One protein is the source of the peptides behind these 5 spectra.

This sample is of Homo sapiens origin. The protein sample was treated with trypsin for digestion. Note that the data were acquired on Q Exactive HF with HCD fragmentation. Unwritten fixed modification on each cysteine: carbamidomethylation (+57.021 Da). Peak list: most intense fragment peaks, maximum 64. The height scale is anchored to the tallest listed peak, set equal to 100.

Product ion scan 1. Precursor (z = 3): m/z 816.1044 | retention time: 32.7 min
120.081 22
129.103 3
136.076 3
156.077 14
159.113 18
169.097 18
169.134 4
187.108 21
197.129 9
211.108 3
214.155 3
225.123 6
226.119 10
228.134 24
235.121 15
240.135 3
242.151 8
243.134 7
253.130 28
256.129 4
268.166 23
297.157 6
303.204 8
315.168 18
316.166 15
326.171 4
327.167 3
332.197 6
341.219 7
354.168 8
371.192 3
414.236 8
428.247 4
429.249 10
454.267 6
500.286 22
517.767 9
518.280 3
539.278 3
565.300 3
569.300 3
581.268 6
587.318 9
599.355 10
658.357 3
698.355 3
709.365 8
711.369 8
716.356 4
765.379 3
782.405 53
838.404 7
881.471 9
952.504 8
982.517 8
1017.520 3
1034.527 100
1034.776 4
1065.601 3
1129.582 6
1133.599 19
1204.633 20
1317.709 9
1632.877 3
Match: VSVQLEASPAFLAVPVEKEQAPH
Estimated confidence: almost certain, 99%
Peak labels: 120.08 [imm F] | 156.08 [y1] | 159.11 [a2] | 169.10 [b2-H2O] | 169.13 [VP-CO internal] | 187.11 [b2] | 197.13 [VP internal] | 214.16 [QL-CO internal] | 225.12 [LE-H2O internal] | 228.13 [VQ internal] | 235.12 [y2-H2O] | 242.15 [QL internal] | 243.13 [LE internal] | 253.13 [y2] | 256.13 [ASP internal] | 268.17 [b3-H2O] | 297.16 [QAP internal] | 315.17 [SVQ internal] | 316.17 [PAF internal] | 326.17 [PVE internal] | 327.17 [ASPA internal] | 332.20 [AFL internal] | 341.22 [VQL internal] | 371.19 [QLE internal] | 414.24 [b4] | 428.25 [SVQL internal] | 429.25 [PAFL internal] | 454.27 [PVEK internal] | 500.29 [PAFLA internal] | 517.77 [y9²⁺] | 581.27 [y5] | 599.36 [PAFLAV internal] | 709.37 [y6] | 711.37 [PVEKEQ internal] | 838.40 [y7] | 982.52 [b10] | 1034.53 [y9] | 1129.58 [b11] | 1133.60 [y10] | 1204.63 [y11] | 1317.71 [y12] | 1632.88 [y15]

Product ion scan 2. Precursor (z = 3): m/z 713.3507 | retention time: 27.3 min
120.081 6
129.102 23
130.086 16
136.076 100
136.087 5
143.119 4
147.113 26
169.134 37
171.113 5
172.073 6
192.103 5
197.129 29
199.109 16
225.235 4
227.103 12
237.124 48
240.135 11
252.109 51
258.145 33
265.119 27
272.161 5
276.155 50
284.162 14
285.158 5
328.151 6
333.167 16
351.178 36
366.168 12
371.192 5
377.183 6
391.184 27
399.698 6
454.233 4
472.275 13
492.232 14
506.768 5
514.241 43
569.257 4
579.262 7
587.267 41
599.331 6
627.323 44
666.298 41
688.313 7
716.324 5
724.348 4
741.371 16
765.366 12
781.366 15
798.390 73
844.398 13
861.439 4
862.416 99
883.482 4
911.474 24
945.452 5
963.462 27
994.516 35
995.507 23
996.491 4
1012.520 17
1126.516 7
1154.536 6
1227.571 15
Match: HNVYINGITYTPVSSTN(+0.98)EK
Estimated confidence: almost certain, 99%
Peak labels: 129.10 [y1-H2O] | 130.09 [y1-NH3] | 136.08 [imm Y] | 143.12 [GI-CO internal] | 147.11 [y1] | 169.13 [PV-CO internal] | 171.11 [GI internal] | 172.07 [NG internal] | 197.13 [PV internal] | 199.11 [TP internal] | 237.12 [TY-CO internal] | 252.11 [b2] | 258.15 [y2-H2O] | 265.12 [TY internal] | 272.16 [GIT internal] | 276.16 [y2] | 284.16 [PVS internal] | 285.16 [ING internal] | 333.17 [b3-H2O] | 351.18 [b3] | 366.17 [TYT internal] | 371.19 [b6²⁺] | 377.18 [NVY internal] | 391.18 [y3] | 399.70 [b7²⁺] | 492.23 [y4] | 506.77 [b9²⁺] | 514.24 [b4] | 579.26 [y5] | 587.27 [PVSSTN(+0.98) internal] | 599.33 [a5] | 627.32 [b5] | 666.30 [y6] | 724.35 [b6-NH3] | 741.37 [b6] | 765.37 [y7] | 781.37 [b7-NH3] | 798.39 [b7] | 844.40 [y8-H2O] | 862.42 [y8] | 883.48 [a8] | 911.47 [b8] | 945.45 [y9-H2O] | 963.46 [y9] | 994.52 [b9-H2O] | 995.51 [b9-NH3] | 1012.52 [b9] | 1126.52 [y10] | 1227.57 [y11]

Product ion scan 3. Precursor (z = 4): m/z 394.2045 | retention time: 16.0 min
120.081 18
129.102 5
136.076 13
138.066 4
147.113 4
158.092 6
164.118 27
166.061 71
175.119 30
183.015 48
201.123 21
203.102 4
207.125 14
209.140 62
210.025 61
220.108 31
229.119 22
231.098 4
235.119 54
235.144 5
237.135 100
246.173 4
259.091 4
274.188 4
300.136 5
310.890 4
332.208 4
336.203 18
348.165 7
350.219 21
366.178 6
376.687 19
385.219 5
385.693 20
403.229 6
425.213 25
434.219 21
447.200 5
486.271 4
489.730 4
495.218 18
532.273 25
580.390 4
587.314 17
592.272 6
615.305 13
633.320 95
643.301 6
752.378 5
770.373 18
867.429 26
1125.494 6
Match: LVHVEEPHTET(+27.99)VR
Estimated confidence: highly likely, 90%
Peak labels: 158.09 [y1-NH3] | 175.12 [y1] | 274.19 [y2] | 332.21 [b3-H2O] | 336.20 [VHV internal] | 348.17 [HVE-H2O internal] | 350.22 [b3] | 366.18 [HVE internal] | 376.69 [y6-H2O²⁺] | 385.22 [y3-H2O] | 385.69 [y6²⁺] | 403.23 [y3] | 425.21 [y7-H2O²⁺] | 434.22 [y7²⁺] | 489.73 [y8-H2O²⁺] | 495.22 [HVEE internal] | 532.27 [y4] | 615.31 [y5-H2O] | 633.32 [y5] | 752.38 [y6-H2O] | 770.37 [y6] | 867.43 [y7]

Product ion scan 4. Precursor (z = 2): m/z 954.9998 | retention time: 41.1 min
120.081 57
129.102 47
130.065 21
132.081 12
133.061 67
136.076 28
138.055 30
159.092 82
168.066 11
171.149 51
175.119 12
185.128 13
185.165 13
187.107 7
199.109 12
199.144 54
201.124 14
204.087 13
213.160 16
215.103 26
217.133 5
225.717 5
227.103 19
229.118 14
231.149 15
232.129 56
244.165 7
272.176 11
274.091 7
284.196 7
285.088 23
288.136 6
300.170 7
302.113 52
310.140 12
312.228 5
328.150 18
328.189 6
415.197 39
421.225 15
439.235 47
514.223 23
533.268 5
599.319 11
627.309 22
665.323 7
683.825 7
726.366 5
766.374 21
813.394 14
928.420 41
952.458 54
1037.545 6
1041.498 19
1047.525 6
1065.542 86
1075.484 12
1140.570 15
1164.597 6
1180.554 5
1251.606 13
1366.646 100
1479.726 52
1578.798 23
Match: KYFPETWIWDLVVVN
Estimated confidence: almost certain, 99%
Peak labels: 120.08 [imm F] | 133.06 [y1] | 136.08 [imm Y] | 159.09 [imm W] | 171.15 [VV-CO internal] | 185.17 [LV-CO internal] | 199.11 [PE-CO internal] | 199.14 [VV internal] | 201.12 [DL-CO internal] | 213.16 [LV internal] | 215.10 [y2-NH3] | 227.10 [PE internal] | 229.12 [DL internal] | 232.13 [y2] | 272.18 [WI-CO internal] | 288.14 [TW internal] | 300.17 [WI internal] | 302.11 [WD internal] | 310.14 [PET-H2O internal] | 312.23 [LVV internal] | 328.15 [PET internal] | 328.19 [DLV internal] | 415.20 [IWD internal] | 421.23 [b3-H2O] | 439.24 [b3] | 533.27 [b8²⁺] | 627.31 [PETWI internal] | 665.32 [b5] | 683.83 [b10²⁺] | 766.37 [b6] | 813.39 [PETWIW internal] | 952.46 [b7] | 1037.55 [a8] | 1047.53 [b8-H2O] | 1065.54 [b8] | 1251.61 [b9] | 1366.65 [b10] | 1479.73 [b11] | 1578.80 [b12]

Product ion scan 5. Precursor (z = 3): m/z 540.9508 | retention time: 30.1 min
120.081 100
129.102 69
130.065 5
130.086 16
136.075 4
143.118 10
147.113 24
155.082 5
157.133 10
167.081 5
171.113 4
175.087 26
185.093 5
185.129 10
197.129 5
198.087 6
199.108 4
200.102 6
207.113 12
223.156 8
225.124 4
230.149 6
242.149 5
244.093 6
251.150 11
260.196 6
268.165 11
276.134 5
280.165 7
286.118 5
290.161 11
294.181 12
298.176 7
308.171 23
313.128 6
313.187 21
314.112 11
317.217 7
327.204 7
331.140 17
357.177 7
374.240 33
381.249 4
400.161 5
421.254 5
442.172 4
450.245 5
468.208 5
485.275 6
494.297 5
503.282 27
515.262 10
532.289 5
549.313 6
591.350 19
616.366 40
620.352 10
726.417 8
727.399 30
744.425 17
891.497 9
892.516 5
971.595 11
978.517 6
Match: IAQW(+15.99)QSFQLEGGLK
Estimated confidence: highly likely, 90%
Peak labels: 120.08 [imm F] | 129.10 [y1-H2O] | 130.09 [y1-NH3] | 143.12 [GL-CO internal] | 147.11 [y1] | 157.13 [a2] | 171.11 [GL internal] | 185.13 [b2] | 200.10 [AQ internal] | 242.15 [QL internal] | 244.09 [EGG internal] | 260.20 [y2] | 276.13 [FQ internal] | 313.19 [b3] | 317.22 [y3] | 331.14 [QW(+15.99) internal] | 357.18 [LEGG internal] | 374.24 [y4] | 485.28 [y5-H2O] | 503.28 [y5] | 515.26 [b4] | 616.37 [y6] | 726.42 [y7-H2O] | 727.40 [y7-NH3] | 744.43 [y7] | 891.50 [y8] | 978.52 [y9]

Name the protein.
Alpha-2-macroglobulin (A2M, P01023).

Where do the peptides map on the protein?
IAQWQSFQLEGGLK (175-188), HNVYINGITYTPVSSTNEK (646-664), LVHVEEPHTETVR (720-732), KYFPETWIWDLVVVN (733-747), VSVQLEASPAFLAVPVEKEQAPH (824-846).

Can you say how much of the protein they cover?
Coverage by residue: 84 of 1474 (6%).